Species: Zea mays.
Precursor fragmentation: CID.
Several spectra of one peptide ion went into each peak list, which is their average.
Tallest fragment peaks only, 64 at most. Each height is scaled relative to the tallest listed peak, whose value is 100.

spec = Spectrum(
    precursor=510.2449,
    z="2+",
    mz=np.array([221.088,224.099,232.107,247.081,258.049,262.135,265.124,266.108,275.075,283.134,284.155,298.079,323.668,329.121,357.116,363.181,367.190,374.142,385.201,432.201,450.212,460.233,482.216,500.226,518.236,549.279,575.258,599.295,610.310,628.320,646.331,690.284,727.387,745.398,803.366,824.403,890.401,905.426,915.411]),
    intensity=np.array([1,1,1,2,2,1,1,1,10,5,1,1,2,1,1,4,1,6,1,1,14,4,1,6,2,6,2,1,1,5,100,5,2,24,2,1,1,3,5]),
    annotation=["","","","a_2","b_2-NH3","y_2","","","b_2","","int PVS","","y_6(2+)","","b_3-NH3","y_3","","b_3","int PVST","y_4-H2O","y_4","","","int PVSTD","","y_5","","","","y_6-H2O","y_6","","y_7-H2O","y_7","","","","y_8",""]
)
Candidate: NC(cam)VPVSTDK, 99%
Modifications: carbamidomethylation on C2
Molecular formula: C41H70N12O16S
Explained intensity: 82%
Order not shown by the fragments: D8-K9